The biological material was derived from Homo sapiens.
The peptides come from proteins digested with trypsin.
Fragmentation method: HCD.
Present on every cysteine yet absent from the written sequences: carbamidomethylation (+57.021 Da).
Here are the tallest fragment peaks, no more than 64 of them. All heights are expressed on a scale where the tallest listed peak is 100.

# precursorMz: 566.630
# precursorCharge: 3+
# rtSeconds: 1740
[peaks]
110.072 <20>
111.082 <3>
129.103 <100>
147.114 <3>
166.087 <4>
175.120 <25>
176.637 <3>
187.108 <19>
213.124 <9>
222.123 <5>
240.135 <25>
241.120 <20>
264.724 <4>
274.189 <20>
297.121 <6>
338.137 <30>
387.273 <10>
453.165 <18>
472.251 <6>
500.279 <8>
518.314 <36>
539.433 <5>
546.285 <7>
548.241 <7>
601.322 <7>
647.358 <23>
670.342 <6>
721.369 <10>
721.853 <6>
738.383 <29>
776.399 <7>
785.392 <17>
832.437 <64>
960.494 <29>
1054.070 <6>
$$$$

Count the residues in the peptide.
14 amino acid residues.

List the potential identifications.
{"KEIETHQGQEMLVR": "99%"}

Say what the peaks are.
y7 at 832.437, y4 at 518.314, b6 at 738.383, y8 at 960.494, b2-H2O at 240.135, y1 at 175.120, y5 at 647.358, imm(H) at 110.072, y2 at 274.189, b2-NH3 at 241.120, y13^2+ at 785.392, y3 at 387.273, b4 at 500.279, b5 at 601.322

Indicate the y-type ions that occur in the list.
y1, y2, y3, y4, y5, y7, y8 and y13.

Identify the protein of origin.
Serine protease FAM111A (FAM111A, Q96PZ2), residues 116 to 129.

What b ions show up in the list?
b4, b5 and b6.